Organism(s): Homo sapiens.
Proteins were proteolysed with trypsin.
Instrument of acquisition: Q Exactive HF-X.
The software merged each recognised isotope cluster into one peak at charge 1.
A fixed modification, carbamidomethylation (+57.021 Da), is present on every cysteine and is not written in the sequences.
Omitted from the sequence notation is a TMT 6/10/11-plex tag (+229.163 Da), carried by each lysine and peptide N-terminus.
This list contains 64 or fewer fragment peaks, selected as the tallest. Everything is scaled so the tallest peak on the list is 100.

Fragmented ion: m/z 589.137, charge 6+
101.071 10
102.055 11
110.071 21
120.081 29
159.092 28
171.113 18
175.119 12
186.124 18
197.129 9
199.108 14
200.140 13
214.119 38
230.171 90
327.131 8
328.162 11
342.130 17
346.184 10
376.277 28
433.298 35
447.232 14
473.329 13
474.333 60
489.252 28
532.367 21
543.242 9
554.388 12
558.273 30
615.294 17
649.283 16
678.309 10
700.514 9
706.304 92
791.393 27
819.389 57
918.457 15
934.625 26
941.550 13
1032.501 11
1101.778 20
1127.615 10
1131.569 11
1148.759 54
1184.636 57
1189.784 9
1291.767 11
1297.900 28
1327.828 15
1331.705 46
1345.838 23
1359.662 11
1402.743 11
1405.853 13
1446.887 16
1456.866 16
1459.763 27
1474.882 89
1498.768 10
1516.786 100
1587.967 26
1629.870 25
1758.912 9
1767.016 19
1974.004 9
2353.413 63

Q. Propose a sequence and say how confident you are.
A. GSDCGIVNVNIPTSGAEIGGAFGGEKHTGGGR
Match probability: 99%
Alternative assignments: none

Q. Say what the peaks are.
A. y1 (175.119), y4 (346.184), y5 (447.232), y7 (941.550), y9 (1127.615), y10 (1184.636), y11 (1331.705), y12 (1402.743), y13 (1459.763), y14 (1516.786), y15 (1629.870), y16 (1758.912), y19 (1974.004), b3 (489.252), b4 (649.283), b5 (706.304), b6 (819.389), b7 (918.457), b8 (1032.501), b9 (1131.569), y14-H2O (1498.768), a5 (678.309), a6 (791.393), int. NVN (328.162), int. PTSGAE (543.242), imm E (102.055), imm H (110.071), imm F (120.081), tag ion (230.171)

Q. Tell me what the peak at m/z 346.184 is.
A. m/z 346.184 is due to y4, that is, the last 4 residues (GGGR), charge 1+.